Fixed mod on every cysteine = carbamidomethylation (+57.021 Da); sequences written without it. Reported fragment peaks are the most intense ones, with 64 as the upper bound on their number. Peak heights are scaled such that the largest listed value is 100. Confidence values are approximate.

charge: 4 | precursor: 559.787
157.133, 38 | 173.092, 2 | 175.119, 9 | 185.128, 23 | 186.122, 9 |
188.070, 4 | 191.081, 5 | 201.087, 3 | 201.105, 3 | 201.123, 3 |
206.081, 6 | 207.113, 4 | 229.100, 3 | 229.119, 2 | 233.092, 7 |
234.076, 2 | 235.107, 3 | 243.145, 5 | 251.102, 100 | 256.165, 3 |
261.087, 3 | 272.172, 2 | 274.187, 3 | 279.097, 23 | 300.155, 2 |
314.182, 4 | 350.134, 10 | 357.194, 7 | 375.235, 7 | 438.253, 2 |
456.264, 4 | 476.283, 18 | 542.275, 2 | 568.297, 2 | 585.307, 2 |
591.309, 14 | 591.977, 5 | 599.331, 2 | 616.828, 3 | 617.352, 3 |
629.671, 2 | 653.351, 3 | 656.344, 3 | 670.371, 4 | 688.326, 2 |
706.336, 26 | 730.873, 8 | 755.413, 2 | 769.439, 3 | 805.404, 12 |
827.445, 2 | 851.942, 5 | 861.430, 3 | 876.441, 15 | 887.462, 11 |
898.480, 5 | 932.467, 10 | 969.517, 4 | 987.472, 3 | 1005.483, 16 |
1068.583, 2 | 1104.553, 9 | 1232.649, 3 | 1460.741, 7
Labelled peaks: y1 (175.119), y2 (274.187), y3 (375.235), y4 (476.283), y5 (591.309), y6 (706.336), y7 (805.404), y8 (876.441), y9 (1005.483), y10 (1104.553), y11 (1232.649), y11++ (616.828), y13 (1460.741), y13++ (730.873), y16++ (851.942), y16+++ (568.297), y17++ (887.462), y17+++ (591.977), y18+++ (629.671), y19+++ (653.351), b2 (279.097), b3 (350.134), y6-H2O (688.326), b2-H2O (261.087), a2 (251.102), internal AL-CO (157.133), internal EA-CO (173.092), internal AL (185.128), internal GK (186.122), internal EA (201.087), internal PM-CO (201.105), internal TV (201.123), internal YA-CO (207.113), internal PM (229.100), internal VE (229.119), internal YA (235.107), internal GGK (243.145), internal ALA (256.165), internal VEA (300.155), internal AGGK (314.182), internal KPM (357.194), internal PMKV (456.264), internal PMKVE (585.307), internal PMKVEA (656.344)
Shortlist:
#1 DYALAGGKPMKVEAVDDTTVR (99%)
Modifications: none
Share of listed intensity explained: 86%
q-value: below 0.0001
From protein: Oligopeptide ABC transporter, periplasmic oligopeptide-binding protein (SPO0706, Q5LVJ5)
Location: 192-212
Species: Ruegeria pomeroyi
Residues the ladder does not order: D1-Y2, G6-K8, P9-M10

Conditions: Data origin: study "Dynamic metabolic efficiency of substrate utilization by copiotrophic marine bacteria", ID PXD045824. The study's record names Alteromonas macleodii and Ruegeria pomeroyi DSS-3. Conditions of this sample: strain: DSS-3; material: cells; medium: glucose + acetate. Cleaved with trypsin. The spectra were recorded on Orbitrap Fusion.